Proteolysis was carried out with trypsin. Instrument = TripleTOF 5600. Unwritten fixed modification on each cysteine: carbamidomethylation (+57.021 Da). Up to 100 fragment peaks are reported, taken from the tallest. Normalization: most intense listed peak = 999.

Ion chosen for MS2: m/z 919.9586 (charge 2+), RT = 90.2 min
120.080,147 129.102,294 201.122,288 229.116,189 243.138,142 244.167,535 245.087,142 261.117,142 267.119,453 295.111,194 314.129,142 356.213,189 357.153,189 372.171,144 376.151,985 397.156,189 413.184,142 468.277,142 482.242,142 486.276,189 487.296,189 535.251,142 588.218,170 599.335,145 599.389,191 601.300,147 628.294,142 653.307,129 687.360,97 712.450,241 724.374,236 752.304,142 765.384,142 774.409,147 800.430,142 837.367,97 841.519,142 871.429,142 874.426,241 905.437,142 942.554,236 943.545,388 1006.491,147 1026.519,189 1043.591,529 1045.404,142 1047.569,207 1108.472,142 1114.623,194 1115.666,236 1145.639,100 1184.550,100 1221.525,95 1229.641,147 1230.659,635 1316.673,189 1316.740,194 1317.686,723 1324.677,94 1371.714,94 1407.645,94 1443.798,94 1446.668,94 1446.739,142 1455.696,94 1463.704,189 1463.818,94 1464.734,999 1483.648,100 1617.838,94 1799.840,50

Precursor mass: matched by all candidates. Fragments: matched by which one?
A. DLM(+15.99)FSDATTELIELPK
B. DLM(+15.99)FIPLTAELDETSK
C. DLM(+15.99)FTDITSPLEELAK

Answer A: DLM(+15.99)FSDATTELIELPK. b and y ions that find a matching peak: 10 for A, 3 for B and 3 for C.

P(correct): 99%
Labelled peaks: 120.080: imm(F), 129.102: y1-18, 201.122: a2, 229.116: b2, 244.167: y2, 356.213: internal ELI, 376.151: b3, 468.277: y4-18, 712.450: y6, 841.519: y7, 942.554: y8, 1043.591: y9, 1114.623: y10, 1229.641: y11, 1316.673: y12, 1446.739: y13-17